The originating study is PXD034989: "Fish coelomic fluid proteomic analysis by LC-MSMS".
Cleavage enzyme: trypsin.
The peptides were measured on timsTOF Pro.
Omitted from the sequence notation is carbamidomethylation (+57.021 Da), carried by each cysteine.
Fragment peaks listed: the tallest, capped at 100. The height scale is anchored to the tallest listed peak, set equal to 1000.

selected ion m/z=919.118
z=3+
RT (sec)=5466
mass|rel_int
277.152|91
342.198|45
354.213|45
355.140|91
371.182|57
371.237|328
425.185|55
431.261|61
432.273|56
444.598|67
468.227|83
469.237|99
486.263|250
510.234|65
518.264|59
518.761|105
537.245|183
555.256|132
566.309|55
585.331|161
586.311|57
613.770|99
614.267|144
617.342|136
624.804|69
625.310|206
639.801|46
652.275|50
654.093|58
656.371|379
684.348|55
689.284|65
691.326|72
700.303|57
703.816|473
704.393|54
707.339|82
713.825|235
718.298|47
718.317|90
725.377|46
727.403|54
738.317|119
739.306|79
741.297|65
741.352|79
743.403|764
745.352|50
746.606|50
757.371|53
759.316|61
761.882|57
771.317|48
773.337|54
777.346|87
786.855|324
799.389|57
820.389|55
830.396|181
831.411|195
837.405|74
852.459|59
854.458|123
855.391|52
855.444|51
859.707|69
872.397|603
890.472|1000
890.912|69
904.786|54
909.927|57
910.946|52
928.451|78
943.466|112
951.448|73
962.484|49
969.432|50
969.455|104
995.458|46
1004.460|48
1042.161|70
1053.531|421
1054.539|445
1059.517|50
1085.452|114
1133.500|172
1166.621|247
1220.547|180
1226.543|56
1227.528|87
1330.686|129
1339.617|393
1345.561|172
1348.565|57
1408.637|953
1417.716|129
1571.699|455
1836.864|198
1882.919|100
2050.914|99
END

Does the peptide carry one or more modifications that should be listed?
No, nothing to report.

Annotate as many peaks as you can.
mz,ion
371.237,y3 +PVR
486.263,y4 +D
585.331,y5 +V
656.371,y6 +A
743.403,y7 +S
890.472,y8 +F
1053.531,y9 +Y
1166.621,y10 +L
342.198,b3 +VLE
757.371,b8
872.397,b9 +D
969.455,b10 +P
1226.543,b12 +PC
1339.617,b13 +L
354.213,y3-17
469.237,y4-17
518.264,y9-18(2+)
518.761,y9-17(2+)
951.448,b10-18
1408.637,b14-18
1571.699,b15-18
277.152,int YL
355.140,int PPC
468.227,int PPCL
555.256,int PPCLS
718.317,int PPCLSY
1054.539,y9 iso1

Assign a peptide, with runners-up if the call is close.
#1 VLEGPSSSDPPCLSYLYFSAVDPVR - very high, 99%